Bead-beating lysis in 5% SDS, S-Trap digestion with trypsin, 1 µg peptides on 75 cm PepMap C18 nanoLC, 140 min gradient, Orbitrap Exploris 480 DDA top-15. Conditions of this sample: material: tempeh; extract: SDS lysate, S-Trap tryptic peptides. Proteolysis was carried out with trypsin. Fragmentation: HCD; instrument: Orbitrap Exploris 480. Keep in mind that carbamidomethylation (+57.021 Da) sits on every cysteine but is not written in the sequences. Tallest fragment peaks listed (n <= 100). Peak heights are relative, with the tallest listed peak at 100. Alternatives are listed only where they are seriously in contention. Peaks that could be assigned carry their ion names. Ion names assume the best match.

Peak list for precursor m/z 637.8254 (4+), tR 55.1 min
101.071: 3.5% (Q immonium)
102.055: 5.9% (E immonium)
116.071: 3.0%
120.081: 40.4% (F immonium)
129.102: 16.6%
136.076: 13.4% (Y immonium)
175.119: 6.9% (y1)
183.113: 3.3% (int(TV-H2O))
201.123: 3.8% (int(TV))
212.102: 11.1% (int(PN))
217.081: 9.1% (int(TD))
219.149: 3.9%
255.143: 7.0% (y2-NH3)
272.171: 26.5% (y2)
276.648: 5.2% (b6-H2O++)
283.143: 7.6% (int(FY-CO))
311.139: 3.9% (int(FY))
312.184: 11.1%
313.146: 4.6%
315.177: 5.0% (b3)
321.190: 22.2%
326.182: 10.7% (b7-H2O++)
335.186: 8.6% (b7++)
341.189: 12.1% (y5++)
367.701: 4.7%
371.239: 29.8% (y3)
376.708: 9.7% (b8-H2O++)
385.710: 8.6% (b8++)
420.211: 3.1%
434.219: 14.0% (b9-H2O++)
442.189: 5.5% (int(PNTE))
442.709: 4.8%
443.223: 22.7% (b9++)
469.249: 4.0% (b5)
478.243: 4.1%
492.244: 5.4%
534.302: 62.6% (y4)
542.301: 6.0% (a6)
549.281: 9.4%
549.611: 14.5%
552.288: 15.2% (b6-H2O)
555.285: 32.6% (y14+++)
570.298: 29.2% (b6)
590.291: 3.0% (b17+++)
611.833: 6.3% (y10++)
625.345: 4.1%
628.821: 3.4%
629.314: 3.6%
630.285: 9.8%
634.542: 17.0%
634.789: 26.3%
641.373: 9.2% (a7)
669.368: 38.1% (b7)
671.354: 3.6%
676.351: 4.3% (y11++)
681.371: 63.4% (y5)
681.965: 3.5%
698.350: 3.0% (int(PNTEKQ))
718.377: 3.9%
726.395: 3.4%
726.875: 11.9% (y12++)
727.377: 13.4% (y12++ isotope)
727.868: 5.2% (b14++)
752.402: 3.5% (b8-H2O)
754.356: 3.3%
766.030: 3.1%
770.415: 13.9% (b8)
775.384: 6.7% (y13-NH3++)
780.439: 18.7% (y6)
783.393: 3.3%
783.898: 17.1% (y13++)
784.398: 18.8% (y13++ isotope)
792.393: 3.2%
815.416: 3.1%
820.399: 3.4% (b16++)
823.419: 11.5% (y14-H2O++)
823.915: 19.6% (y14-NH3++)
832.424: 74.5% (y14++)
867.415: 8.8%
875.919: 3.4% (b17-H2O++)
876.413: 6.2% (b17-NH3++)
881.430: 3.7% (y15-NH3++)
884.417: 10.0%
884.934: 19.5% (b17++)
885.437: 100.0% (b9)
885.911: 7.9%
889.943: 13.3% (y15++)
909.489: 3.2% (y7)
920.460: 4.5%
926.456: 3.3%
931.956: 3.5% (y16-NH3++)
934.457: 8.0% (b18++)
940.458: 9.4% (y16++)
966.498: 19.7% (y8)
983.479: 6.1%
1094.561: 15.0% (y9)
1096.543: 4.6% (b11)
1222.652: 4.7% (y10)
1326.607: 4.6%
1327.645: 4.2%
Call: TGRGPTVTDPNTEKQGEVFYVPR
Est. probability: 99%
Close rivals: n/a
Modified residues: none; Elemental formula: C111H174N32O37; Matched intensity: 80%; Observed mass: 2547.272 Da